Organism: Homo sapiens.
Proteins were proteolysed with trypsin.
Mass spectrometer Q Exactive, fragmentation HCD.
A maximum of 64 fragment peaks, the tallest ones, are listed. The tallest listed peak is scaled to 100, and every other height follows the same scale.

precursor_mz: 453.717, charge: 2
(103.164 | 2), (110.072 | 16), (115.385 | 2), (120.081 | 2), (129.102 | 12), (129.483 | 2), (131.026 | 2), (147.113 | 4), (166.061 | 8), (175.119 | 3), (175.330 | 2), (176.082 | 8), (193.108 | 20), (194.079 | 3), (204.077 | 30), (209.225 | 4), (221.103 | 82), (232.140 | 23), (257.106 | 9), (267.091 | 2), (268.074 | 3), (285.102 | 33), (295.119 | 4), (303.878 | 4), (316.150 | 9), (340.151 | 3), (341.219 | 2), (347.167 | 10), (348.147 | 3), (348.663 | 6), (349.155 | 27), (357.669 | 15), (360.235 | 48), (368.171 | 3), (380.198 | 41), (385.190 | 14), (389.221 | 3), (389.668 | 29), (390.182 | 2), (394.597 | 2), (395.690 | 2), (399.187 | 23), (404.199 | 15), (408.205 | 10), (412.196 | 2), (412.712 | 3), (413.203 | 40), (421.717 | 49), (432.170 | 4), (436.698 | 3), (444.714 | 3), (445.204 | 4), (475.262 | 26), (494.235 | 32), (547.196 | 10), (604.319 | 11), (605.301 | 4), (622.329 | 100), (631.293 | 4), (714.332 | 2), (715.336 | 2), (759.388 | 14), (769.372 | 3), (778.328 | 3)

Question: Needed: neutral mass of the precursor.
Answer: 905.419 Da, i.e. (m/z − 1.00728) × 2.

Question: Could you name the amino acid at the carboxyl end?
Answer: K (lysine).

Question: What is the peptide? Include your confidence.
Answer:
- M(ox)HFDGRK | 99%

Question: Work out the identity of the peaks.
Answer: y1 147.113, y3 360.235, y4 475.262, y5 622.329, y6 759.388, y6(2+) 380.198, b2 285.102, b3 432.170, b4 547.196, y1-18 129.102, y5-18 604.319, y5-17 605.301, b2-64 221.103, b2-18 267.091, b3-64 368.171, a2 257.106, parent-64(2+) 421.717, parent-18(2+) 444.714, parent-17(2+) 445.204, Imm-H 110.072, Imm-F 120.081

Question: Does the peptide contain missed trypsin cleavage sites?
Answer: After R6; 1 in total.

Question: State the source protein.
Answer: Striated muscle preferentially expressed protein kinase (SPEG, Q15772), residues 1017 to 1023.

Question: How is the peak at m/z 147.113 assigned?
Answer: For m/z 147.113, the assignment is y1: the last residue (K), charge 1+.

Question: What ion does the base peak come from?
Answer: At m/z 622.329 the ion is y5, which denotes the last 5 residues (FDGRK), charge 1+.